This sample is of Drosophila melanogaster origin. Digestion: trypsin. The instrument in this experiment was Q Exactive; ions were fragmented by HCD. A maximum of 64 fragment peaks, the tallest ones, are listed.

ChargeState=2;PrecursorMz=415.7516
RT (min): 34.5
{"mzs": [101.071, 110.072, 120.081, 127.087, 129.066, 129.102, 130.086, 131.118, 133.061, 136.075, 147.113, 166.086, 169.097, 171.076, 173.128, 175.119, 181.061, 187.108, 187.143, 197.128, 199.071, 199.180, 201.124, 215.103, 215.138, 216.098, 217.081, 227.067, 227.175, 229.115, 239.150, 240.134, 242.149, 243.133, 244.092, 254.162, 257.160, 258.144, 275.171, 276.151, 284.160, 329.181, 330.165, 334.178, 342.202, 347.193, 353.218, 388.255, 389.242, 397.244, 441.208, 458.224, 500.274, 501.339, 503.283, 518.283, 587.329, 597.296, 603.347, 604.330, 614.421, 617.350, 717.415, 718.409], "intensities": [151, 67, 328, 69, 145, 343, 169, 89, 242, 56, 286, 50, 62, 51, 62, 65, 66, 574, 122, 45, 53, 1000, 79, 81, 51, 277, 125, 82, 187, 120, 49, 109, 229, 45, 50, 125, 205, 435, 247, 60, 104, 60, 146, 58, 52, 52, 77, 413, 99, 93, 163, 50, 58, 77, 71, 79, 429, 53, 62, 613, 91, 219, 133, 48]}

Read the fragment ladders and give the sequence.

The 2+ precursor at m/z 415.7516 corresponds to a neutral mass of 829.489 Da.

Take water plus a proton (19.018) as the start and read the y series from the C-terminus:
y1 147.113: +128.095 = K
y2 275.171: +128.058 = Q
y3 388.255: +113.084 = L/I
y4 503.283: +115.028 = D
y5 604.330: +101.047 = T
y6 717.415: +113.085 = L/I
From the end of the y ladder to the whole peptide (MH+): 113.08 = L/I

Peptide: LITDLQK | calculated mass: 829.491 Da. The mass differences alone cannot distinguish L from I.

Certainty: near certain
Peak labels: y1 (147.113), y2 (275.171), y3 (388.255), y4 (503.283), y5 (604.330), y6 (717.415), b2 (227.175), y1-H2O (129.102), y1-NH3 (130.086), y2-H2O (257.160), y2-NH3 (258.144), a2 (199.180), internal ITD (330.165), internal TDLQ (458.224), imm Q (101.071)